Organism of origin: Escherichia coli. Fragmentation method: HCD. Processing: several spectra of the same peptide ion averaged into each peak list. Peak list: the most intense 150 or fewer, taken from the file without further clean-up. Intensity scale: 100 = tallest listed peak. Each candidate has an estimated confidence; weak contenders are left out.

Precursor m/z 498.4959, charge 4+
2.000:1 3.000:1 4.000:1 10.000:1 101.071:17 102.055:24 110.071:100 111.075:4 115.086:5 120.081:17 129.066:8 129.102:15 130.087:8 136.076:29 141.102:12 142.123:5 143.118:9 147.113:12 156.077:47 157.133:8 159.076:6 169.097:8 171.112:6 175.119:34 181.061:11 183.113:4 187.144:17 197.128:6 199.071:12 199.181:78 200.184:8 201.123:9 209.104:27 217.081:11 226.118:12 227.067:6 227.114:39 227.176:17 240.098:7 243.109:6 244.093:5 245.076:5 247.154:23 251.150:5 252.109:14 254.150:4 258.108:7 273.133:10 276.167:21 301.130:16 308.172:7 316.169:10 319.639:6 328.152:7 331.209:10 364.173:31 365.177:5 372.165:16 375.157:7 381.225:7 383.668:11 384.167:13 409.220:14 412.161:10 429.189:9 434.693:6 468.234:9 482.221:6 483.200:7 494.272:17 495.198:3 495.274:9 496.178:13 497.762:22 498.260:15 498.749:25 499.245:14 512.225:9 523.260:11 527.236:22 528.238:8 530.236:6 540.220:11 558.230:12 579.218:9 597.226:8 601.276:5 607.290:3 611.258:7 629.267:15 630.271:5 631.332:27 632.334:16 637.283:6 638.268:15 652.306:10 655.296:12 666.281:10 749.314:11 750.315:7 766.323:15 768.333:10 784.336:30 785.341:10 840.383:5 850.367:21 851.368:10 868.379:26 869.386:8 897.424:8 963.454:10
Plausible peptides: {"LLTGIHNEDTIEQYHAH": "99%"}
Modifications: none | Formula: C87H131N25O29 | Explained intensity: 44% | Source protein: Argininosuccinate synthase (argG, P0A6E4) | Residues: 307-323 | Taxon: Escherichia coli | Order not shown by the fragments: T3-T10
Fragment annotation: 101.071 [imm(Q)], 102.055 [imm(E)], 110.071 [imm(H)], 111.075 [imm(H) isotope], 136.076 [imm(Y)], 156.077 [y1], 199.181 [a2], 200.184 [a2 isotope], 209.104 [y2-H2O], 227.114 [y2], 227.176 [b2], 308.172 [GIH internal], 319.639 [y5-NH3++], 328.152 [y5++], 364.173 [y3], 365.177 [y3 isotope], 372.165 [YHA internal], 383.668 [y6-H2O++], 409.220 [TGIH internal], 429.189 [QYH internal], 496.178 [HNED internal], 527.236 [y4], 528.238 [y4 isotope], 558.230 [EQYH internal], 638.268 [y5-NH3], 655.296 [y5], 766.323 [y6-H2O], 784.336 [y6], 785.341 [y6 isotope], 897.424 [y7]